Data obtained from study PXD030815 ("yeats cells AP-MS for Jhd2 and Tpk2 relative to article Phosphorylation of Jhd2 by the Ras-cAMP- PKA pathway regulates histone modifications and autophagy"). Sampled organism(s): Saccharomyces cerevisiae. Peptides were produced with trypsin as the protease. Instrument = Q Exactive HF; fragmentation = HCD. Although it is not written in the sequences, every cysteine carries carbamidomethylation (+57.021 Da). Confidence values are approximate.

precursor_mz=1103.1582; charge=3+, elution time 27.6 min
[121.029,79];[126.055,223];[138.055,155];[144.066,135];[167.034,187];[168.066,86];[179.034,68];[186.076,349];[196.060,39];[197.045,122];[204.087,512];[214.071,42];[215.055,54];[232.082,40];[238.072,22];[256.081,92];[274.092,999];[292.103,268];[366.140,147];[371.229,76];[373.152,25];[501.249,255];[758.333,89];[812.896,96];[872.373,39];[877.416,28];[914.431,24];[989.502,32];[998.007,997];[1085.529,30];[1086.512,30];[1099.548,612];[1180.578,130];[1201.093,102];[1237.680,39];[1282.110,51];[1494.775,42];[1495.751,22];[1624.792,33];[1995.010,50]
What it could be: no peptide assigned